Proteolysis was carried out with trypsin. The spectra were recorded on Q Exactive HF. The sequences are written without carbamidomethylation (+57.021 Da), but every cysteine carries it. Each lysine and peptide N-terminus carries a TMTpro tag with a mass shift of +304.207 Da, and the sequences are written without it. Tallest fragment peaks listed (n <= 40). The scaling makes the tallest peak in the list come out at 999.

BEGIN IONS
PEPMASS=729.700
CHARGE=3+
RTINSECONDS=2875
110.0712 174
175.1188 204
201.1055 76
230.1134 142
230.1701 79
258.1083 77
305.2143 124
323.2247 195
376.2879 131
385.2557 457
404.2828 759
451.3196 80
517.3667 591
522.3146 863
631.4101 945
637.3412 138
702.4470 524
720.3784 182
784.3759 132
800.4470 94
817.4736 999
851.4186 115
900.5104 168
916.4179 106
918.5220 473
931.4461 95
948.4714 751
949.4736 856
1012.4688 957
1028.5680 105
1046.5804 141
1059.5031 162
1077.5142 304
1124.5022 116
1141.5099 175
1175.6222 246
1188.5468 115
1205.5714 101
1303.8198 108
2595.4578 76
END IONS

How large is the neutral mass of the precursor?
The expression (m/z − 1.00728) × 3 evaluates to 2186.078 Da.

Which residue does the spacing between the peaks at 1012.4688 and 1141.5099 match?
The gap amounts to 129.0411; the matching residue is glutamate (E) at residue mass 129.0426.

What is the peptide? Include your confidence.
1) VLNADTQEPMM(ox)DHPLR (good, 95%)

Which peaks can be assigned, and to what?
817.4736: b5, 1012.4688: y8, 631.4101: b3, 522.3146: y4, 949.4736: y8-64 M+1, 404.2828: b1, 948.4714: y8-64, 517.3667: b2, 702.4470: b4, 918.5220: b6, 385.2557: y3, 1077.5142: y9-64, 1175.6222: b8, 175.1188: y1, 720.3784: y6-64, 1141.5099: y9, 110.0712: H immonium, 900.5104: b6-18, 230.1134: internal TQ, 1046.5804: b7, 637.3412: y5, 784.3759: y6, 376.2879: a1, 305.2143: whole tag, 851.4186: y7-64, 1028.5680: b7-18, 1205.5714: y10-64, 800.4470: b5-17, 258.1083: internal QE

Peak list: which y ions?
y1, y3, y4, y5, y6, y8 and y9.

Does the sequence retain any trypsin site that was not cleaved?
Count: 0.